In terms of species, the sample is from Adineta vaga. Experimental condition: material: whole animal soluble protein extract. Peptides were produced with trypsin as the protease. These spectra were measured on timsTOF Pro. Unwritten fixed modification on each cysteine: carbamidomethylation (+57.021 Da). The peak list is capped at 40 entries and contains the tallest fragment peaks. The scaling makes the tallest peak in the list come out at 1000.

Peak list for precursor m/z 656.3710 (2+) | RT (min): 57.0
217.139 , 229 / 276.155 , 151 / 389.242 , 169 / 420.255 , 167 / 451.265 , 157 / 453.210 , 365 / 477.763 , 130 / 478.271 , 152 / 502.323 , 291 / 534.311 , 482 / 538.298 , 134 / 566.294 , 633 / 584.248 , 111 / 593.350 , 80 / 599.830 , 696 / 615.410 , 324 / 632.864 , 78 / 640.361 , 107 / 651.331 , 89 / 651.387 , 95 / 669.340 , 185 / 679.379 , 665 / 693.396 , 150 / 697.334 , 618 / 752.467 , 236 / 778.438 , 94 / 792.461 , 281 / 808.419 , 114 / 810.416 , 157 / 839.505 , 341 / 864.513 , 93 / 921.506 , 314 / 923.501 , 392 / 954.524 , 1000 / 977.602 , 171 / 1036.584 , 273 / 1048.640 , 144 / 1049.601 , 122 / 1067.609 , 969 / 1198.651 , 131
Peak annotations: 276.155 -> y2 +EK, 389.242 -> y3 +L, 502.323 -> y4 +L, 615.410 -> y5 +I, 752.467 -> y6 +H, 839.505 -> y7 +S, 420.255 -> y7²⁺, 954.524 -> y8 +D, 477.763 -> y8²⁺, 1067.609 -> y9 +I, 534.311 -> y9²⁺, 1198.651 -> y10 +M, 599.830 -> y10²⁺, 697.334 -> b6, 810.416 -> b7 +I, 923.501 -> b8 +L, 1036.584 -> b9 +L, 1049.601 -> y9-H2O, 217.139 -> a2, 669.340 -> a6, 451.265 -> int. SHIL, 453.210 -> int. IDSH
Top candidate: LMIDSHILLEK (0.50) or IMIDSHILLEK (0.50)